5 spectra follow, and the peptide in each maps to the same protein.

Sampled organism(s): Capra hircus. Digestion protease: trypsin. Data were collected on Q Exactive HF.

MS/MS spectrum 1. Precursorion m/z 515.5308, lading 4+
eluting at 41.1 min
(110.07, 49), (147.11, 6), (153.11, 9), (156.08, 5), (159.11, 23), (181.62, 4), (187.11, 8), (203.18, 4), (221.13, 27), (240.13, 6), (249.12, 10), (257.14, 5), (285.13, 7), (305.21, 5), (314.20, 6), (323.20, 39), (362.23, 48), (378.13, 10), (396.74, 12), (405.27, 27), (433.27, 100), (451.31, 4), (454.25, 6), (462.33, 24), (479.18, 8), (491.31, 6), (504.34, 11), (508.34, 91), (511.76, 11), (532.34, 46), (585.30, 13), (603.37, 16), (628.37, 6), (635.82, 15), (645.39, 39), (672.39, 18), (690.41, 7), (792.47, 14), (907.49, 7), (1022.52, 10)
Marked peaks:
| m/z | ion |
|---|---|
| 451.31 | y_1+ |
| 645.39 | y_2+ |
| 323.20 | y_2++ |
| 792.47 | y_3+ |
| 396.74 | y_3++ |
| 907.49 | y_4+ |
| 454.25 | y_4++ |
| 1022.52 | y_5+ |
| 511.76 | y_5++ |
| 585.30 | y_6++ |
| 635.82 | y_7++ |
| 362.23 | b_1+ |
| 433.27 | b_2+ |
| 532.34 | b_3+ |
| 603.37 | b_4+ |
| 690.41 | b_5+ |
| 628.37 | y_2-NH3+ |
| 672.39 | b_5-H2O+ |
| 405.27 | a_2+ |
| 504.34 | a_3+ |
| 159.11 | int SV-CO |
| 187.11 | int SV |
| 221.13 | int TF-CO |
| 249.12 | int TF |
| 378.13 | int FDD |
| 479.18 | int TFDD |
| 110.07 | immonium H |
| 305.21 | cleaved tag |
Candidates, best first:
* [iTRAQ8plex]-GAVASVTFDDFH[Carbamidomethyl]K[iTRAQ8plex] | high, 90%

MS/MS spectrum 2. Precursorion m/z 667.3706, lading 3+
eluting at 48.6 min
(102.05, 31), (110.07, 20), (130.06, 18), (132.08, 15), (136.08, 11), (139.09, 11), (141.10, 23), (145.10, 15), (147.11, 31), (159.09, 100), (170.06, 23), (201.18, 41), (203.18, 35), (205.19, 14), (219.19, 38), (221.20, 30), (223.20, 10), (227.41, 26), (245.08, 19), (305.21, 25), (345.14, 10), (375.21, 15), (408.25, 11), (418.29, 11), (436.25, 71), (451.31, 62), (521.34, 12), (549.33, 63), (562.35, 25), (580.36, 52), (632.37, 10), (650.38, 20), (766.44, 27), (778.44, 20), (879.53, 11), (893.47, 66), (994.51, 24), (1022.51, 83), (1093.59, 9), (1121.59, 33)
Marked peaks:
| m/z | ion |
|---|---|
| 451.31 | y_1+ |
| 580.36 | y_2+ |
| 766.44 | y_3+ |
| 879.53 | y_4+ |
| 436.25 | b_1+ |
| 549.33 | b_2+ |
| 650.38 | b_3+ |
| 778.44 | b_4+ |
| 893.47 | b_5+ |
| 1022.51 | b_6+ |
| 1121.59 | b_7+ |
| 562.35 | y_2-H2O+ |
| 375.21 | y_3-NH3++ |
| 632.37 | b_3-H2O+ |
| 408.25 | a_1+ |
| 521.34 | a_2+ |
| 994.51 | a_6+ |
| 245.08 | int DE |
| 102.05 | immonium E |
| 159.09 | immonium W |
Candidates, best first:
* [iTRAQ8plex]-MLTQDEVLWEK[iTRAQ8plex] | very high, 99%

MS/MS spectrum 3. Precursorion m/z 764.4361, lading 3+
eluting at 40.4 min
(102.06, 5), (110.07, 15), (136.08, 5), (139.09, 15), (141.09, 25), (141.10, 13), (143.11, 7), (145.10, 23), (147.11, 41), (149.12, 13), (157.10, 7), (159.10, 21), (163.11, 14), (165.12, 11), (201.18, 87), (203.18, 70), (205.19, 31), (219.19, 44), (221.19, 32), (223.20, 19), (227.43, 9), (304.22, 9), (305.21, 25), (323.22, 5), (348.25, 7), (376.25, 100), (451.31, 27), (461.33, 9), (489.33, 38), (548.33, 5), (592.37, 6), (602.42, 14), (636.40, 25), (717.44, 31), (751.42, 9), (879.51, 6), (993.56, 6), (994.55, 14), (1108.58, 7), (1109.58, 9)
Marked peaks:
| m/z | ion |
|---|---|
| 451.31 | y_1+ |
| 636.40 | y_3+ |
| 751.42 | y_4+ |
| 592.37 | y_5++ |
| 376.25 | b_1+ |
| 489.33 | b_2+ |
| 602.42 | b_3+ |
| 717.44 | b_4+ |
| 993.56 | b_6+ |
| 1108.58 | b_7+ |
| 348.25 | a_1+ |
| 461.33 | a_2+ |
| 102.06 | immonium E |
| 1109.58 | b_7+ iso1 |
Candidates, best first:
* [iTRAQ8plex]-ALLDFEDK[iTRAQ8plex]N[Deamidated]GQK[iTRAQ8plex] | very high, 99%

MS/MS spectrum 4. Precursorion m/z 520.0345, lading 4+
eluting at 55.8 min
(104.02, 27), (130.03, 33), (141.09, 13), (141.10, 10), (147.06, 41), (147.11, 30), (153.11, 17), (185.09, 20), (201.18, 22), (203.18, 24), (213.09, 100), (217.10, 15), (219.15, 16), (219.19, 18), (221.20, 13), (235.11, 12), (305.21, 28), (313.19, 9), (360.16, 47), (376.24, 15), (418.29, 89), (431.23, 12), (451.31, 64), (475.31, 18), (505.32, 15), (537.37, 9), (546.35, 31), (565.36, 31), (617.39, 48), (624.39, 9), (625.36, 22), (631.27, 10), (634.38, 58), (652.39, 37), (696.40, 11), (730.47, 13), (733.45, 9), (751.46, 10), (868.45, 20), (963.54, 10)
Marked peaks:
| m/z | ion |
|---|---|
| 451.31 | y_1+ |
| 625.36 | y_2+ |
| 313.19 | y_2++ |
| 696.40 | y_3+ |
| 868.45 | y_5+ |
| 418.29 | b_1+ |
| 565.36 | b_2+ |
| 652.39 | b_3+ |
| 751.46 | b_4+ |
| 963.54 | b_6+ |
| 634.38 | b_3-H2O+ |
| 733.45 | b_4-H2O+ |
| 537.37 | a_2+ |
| 624.39 | a_3+ |
| 360.16 | int PDF |
| 431.23 | int FSVP |
Candidates, best first:
* [iTRAQ8plex]-LFSVPDFVGDAC[Propionamide]K[iTRAQ8plex] | high, 90%

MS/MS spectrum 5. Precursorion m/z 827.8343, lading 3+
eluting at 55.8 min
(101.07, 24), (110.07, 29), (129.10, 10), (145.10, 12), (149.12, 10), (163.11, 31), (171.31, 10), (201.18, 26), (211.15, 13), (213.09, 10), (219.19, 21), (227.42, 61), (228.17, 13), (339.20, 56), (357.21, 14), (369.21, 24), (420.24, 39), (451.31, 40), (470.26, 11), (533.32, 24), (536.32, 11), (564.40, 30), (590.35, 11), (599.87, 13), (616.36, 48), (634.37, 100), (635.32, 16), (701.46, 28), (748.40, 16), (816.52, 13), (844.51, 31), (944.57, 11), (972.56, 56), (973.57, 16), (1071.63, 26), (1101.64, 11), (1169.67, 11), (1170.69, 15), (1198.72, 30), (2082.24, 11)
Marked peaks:
| m/z | ion |
|---|---|
| 451.31 | y_1+ |
| 564.40 | y_2+ |
| 701.46 | y_3+ |
| 1101.64 | y_7+ |
| 1198.72 | y_8+ |
| 599.87 | y_8++ |
| 420.24 | b_1+ |
| 533.32 | b_2+ |
| 634.37 | b_3+ |
| 844.51 | b_5+ |
| 972.56 | b_6+ |
| 1071.63 | b_7+ |
| 1170.69 | b_8+ |
| 616.36 | b_3-H2O+ |
| 944.57 | a_6+ |
| 211.15 | int PL |
| 213.09 | int PN[Deamidated] |
| 339.20 | int PLQ |
| 101.07 | immonium Q |
| 110.07 | immonium H |
Candidates, best first:
* [iTRAQ8plex]-DITPLQVVLPN[Deamidated]TALHLK[iTRAQ8plex] | high, 90%

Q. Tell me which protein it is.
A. Major vault protein (MVP, A0A452DVK6).

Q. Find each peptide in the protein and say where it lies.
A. DITPLQVVLPNTALHLK (108-124), ALLDFEDKNGQK (125-136), MLTQDEVLWEK (407-417), LFSVPDFVGDACK (561-573), GAVASVTFDDFHK (581-593).

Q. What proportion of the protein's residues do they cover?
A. Sequence coverage is 7% (66 of 890 residues).